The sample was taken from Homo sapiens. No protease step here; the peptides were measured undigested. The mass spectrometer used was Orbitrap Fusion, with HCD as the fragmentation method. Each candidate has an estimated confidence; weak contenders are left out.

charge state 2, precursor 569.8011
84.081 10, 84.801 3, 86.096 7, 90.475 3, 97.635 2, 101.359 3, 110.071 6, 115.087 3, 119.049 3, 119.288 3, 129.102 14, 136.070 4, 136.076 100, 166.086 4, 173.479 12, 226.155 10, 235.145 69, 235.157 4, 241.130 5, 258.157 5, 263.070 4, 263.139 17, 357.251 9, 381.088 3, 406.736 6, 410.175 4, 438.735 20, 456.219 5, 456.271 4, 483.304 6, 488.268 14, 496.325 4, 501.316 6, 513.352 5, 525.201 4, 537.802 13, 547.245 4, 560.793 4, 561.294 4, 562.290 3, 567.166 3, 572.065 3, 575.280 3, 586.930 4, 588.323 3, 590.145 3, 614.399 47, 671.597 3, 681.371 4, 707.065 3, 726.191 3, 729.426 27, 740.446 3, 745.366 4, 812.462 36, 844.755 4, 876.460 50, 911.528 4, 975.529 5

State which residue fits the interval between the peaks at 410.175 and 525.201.
A gap of 115.026 fits aspartate (D), residue mass 115.027.

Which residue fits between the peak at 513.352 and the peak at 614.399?
For a gap of 101.047, the match is threonine (T), with residue mass 101.048.

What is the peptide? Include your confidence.
- YVM[+15.9949]DTRPKL	confident

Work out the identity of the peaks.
{"84.081": "imm(K-NH3)", "86.096": "imm(L/I)", "136.076": "imm(Y)", "226.155": "PK internal", "235.145": "a2", "258.157": "TR internal", "263.070": "M[+15.9949]D internal", "263.139": "b2", "357.251": "y3", "406.736": "y7-CH4SO(2+)", "410.175": "b3", "438.735": "y7(2+)", "456.271": "y8-CH4SO(2+)", "483.304": "TRPK internal", "488.268": "y8(2+)", "496.325": "y4-NH3", "513.352": "y4", "525.201": "b4", "537.802": "p-CH4SO(2+)", "560.793": "p-H2O(2+)", "561.294": "p-H2O(2+) iso1", "614.399": "y5", "729.426": "y6", "812.462": "y7-CH4SO", "876.460": "y7", "911.528": "y8-CH4SO", "975.529": "y8"}

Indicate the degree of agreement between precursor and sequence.
A theoretical m/z of 569.7999 puts the error at +2.1 ppm.